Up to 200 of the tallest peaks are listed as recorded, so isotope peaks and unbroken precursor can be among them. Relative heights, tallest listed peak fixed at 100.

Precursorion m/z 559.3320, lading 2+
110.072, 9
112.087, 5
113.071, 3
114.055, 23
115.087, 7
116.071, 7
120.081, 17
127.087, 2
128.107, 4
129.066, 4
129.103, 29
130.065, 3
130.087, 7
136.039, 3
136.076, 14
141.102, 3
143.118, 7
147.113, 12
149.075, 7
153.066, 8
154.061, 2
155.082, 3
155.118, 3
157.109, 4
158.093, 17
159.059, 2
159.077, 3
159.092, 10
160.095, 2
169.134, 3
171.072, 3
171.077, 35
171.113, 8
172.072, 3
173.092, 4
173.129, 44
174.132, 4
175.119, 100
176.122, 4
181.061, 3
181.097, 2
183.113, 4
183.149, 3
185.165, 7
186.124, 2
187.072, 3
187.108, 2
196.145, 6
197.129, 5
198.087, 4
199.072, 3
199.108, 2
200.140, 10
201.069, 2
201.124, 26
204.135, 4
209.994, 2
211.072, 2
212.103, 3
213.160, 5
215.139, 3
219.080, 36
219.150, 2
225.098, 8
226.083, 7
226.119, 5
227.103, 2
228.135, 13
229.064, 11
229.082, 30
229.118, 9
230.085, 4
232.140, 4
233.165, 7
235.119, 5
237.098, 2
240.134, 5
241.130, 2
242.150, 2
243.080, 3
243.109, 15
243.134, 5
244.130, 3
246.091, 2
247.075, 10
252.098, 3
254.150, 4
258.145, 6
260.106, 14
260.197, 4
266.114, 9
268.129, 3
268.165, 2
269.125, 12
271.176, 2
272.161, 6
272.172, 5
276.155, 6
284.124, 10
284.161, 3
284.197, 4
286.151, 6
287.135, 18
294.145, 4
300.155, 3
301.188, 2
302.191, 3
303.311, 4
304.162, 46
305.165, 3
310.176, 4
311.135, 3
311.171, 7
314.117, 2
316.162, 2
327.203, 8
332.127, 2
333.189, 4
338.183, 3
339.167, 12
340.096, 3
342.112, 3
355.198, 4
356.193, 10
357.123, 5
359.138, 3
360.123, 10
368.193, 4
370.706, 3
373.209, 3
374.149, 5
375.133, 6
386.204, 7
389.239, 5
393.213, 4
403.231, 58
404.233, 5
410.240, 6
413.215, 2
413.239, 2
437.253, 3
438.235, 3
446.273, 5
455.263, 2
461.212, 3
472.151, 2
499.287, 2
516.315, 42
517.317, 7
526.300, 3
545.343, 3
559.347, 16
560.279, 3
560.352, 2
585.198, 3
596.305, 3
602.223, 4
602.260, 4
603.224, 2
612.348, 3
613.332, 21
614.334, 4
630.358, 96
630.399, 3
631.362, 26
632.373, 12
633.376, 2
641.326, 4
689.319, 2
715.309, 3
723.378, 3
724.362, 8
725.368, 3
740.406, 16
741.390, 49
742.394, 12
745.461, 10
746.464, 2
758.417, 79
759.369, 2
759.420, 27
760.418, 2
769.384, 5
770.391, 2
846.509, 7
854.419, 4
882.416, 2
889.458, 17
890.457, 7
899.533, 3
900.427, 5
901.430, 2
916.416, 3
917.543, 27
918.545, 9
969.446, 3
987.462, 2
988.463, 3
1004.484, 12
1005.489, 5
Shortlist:
1) TVATLSVLGTR: 99%
Modified residues: none
Molecular formula: C48H88N14O16
Mass error: -0.7 ppm
Bonds covered: 8 of 10
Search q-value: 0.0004
Observed mass: 1116.649 Da
Order not shown by the fragments: T1-V2, G9-T10
Matched peaks: 175.119 y1, 333.189 y3, 446.273 y4, 545.343 y5, 632.373 y6, 745.461 y7, 846.509 y8, 917.543 y9, 201.124 b2, 272.161 b3, 373.209 b4, 157.109 y1-H2O, 158.093 y1-NH3, 316.162 y3-NH3, 899.533 y9-H2O, 183.113 b2-H2O, 254.150 b3-H2O, 355.198 b4-H2O, 173.129 a2, 112.087 Imm-R-NH3, 174.132 a2 isotope, 176.122 y1 isotope, 633.376 y6 isotope, 746.464 y7 isotope, 918.545 y9 isotope

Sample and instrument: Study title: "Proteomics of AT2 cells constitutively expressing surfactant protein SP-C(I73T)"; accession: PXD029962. Sample origin: Mus musculus. Sample details: strain: C57BL/6J; material: isolated lung alveolar type 2 cells; genotype: wild type (WT/CreERT). Digestion of the proteins employed trypsin. Instrument and fragmentation method: Q Exactive HF, HCD.